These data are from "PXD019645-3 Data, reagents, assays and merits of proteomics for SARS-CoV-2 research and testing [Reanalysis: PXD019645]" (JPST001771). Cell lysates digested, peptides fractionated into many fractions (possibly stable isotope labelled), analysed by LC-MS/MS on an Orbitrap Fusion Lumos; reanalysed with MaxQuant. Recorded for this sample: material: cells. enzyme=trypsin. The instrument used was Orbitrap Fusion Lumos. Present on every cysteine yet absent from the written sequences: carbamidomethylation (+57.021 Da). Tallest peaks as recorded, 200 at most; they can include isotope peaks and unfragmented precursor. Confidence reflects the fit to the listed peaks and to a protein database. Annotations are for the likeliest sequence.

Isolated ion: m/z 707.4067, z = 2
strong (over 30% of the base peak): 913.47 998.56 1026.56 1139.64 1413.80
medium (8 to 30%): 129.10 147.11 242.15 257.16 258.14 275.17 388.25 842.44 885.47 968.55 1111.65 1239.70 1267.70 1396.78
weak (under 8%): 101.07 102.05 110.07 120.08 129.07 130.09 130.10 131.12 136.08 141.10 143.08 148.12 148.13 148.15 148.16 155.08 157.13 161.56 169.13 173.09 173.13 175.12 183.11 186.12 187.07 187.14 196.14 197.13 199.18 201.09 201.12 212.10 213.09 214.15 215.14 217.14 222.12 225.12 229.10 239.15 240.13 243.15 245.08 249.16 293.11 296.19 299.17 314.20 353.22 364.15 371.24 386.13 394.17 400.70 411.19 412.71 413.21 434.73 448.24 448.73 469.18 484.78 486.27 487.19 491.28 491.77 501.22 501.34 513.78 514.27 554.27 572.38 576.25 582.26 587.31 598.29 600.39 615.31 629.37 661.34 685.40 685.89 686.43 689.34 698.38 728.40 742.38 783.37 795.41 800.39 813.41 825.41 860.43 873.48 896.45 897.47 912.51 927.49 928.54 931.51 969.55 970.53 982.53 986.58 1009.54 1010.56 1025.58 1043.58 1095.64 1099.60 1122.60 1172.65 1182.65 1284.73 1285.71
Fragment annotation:
y1 +K: 147.11
y2 +Q: 275.17
y3 +L: 388.25
y4 +I: 501.34
y8: 928.54
b2 +TL: 215.14
b3 +R: 371.24
b4 +D: 486.27
b5 +E: 615.31
b6 +I: 728.40
b7 +N: 842.44
b8 +A: 913.47
b9 +I: 1026.56
b9²⁺: 513.78
b10 +L: 1139.64
b11 +Q: 1267.70
y1-H2O: 129.10
y1-NH3: 130.09
y2-H2O: 257.16
y2-NH3: 258.14
y10-NH3: 1182.65
b2-H2O: 197.13
b7-NH3: 825.41
b7-H2O²⁺: 412.71
b7-NH3²⁺: 413.21
b8-NH3: 896.45
b8-H2O²⁺: 448.24
b8-NH3²⁺: 448.73
a2: 187.14
a5: 587.31
a8: 885.47
a9: 998.56
a10: 1111.65
a11: 1239.70
precursor: 1413.80
internal LQ-CO: 214.15
internal LQ: 242.15
internal DE: 245.08
internal INA: 299.17
Imm-Q: 101.07
Imm-E: 102.05
y1-H2O 13C: 130.10
y1 13C: 148.12
internal LQ 13C: 243.15
Best candidate: TLRDEINAILQK
ID confidence: firm
Modifications: none
Elemental formula: C61H108N18O20
Theoretical neutral mass: 1412.7987 Da
Precursor mass error: +0.1 ppm
Intensity explained: 77%
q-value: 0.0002
Measured neutral mass: 1412.799 Da